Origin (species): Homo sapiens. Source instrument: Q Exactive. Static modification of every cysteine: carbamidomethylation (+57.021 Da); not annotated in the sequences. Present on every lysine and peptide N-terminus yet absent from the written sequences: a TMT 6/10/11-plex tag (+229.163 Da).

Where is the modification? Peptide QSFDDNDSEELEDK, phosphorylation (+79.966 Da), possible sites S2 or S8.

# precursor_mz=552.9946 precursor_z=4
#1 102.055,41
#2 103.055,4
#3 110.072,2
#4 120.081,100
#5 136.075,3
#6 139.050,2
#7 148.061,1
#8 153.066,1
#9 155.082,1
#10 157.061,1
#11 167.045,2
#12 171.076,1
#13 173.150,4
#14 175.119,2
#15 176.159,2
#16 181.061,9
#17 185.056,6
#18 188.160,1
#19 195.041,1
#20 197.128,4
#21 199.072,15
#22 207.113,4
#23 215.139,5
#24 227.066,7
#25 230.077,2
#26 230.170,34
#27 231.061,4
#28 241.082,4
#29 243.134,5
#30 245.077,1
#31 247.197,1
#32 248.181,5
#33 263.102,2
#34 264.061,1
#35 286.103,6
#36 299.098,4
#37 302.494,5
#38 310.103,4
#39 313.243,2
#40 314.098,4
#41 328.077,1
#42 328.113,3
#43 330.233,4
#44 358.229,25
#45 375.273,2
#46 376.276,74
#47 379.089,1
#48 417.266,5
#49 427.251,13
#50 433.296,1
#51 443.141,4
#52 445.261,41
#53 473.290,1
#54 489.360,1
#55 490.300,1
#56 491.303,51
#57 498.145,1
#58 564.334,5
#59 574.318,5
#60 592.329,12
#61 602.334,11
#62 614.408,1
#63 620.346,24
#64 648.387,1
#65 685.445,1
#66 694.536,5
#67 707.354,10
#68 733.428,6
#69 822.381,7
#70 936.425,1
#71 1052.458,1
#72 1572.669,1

ion(s): b2 at 445.261, b3 at 592.329 and b4 at 707.354 | fits: S8 | does not fit: S2. The location is S8: QSFDDNDS(+79.97)EELEDK.

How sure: near certain
Fragment assignments:
  376.276 y1 +K
  491.303 y2 +D
  620.346 y3 +E
  733.428 y4 +L
  358.229 b1 +Q
  445.261 b2 +S
  592.329 b3 +F
  707.354 b4 +D
  822.381 b5 +D
  936.425 b6 +N
  473.290 y2-H2O
  602.334 y3-H2O
  427.251 b2-H2O
  574.318 b3-H2O
  330.233 a1
  417.266 a2
  564.334 a3
  215.139 int(EL-CO)
  227.066 int(ED-H2O)
  230.077 int(DN)
  231.061 int(DD)
  243.134 int(EL)
  245.077 int(ED)
  263.102 int(FD)
  102.055 E immonium
  120.081 F immonium
  230.170 tag ion